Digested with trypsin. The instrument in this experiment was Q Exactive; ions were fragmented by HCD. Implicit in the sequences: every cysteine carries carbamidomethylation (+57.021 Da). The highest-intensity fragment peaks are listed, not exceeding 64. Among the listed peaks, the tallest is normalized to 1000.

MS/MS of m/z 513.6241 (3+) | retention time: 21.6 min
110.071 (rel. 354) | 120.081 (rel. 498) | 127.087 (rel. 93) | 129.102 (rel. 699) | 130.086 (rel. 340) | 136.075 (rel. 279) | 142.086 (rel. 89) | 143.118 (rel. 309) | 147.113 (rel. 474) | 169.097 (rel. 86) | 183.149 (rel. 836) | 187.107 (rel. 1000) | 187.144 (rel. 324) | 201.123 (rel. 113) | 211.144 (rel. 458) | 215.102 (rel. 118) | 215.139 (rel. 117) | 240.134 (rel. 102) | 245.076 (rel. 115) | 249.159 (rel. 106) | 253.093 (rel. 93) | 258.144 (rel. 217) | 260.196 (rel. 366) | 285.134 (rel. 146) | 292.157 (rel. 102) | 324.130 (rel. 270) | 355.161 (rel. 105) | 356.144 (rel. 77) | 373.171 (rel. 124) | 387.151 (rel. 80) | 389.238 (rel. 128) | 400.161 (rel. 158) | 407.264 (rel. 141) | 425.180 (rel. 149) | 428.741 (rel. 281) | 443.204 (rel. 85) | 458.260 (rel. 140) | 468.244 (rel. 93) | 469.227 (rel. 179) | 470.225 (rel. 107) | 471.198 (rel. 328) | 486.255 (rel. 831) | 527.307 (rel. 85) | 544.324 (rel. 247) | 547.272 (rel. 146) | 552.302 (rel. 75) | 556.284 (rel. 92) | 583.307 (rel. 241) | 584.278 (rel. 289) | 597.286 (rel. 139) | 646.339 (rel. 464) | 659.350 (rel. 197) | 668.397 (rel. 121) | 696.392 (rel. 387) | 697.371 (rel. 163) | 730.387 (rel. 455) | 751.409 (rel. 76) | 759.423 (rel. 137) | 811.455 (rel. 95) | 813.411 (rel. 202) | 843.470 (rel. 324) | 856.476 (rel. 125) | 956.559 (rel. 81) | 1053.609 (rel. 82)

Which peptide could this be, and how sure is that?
{"KEDIPLLADHFIK": "99%"}

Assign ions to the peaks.
ion	m/z
int(IP-CO)	183.149
b4	486.255
y1-H2O	129.102
imm. F	120.081
y1	147.113
int(IP)	211.144
y6	730.387
b6	696.392
y2	260.196
imm. H	110.071
y1-NH3	130.086
int(ADHF)	471.198
y7	843.470
int(ADH)	324.130
y4	544.324
b5	583.307
b2	258.144
y5	659.350
b4-NH3	469.227
y12-NH3 2+	697.371
int(DHF)	400.161
int(HF)	285.134
y3	407.264
a4	458.260
b3	373.171
a6	668.397
int(ED)	245.076
b3-H2O	355.161
b2-H2O	240.134
b5 2+	292.157
b4-H2O	468.244
int(DH)	253.093
y9 2+	527.307
y9	1053.609
y8	956.559
b3-NH3	356.144

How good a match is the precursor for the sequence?
The theoretical m/z is 513.6241, which gives an error of 0.0 ppm.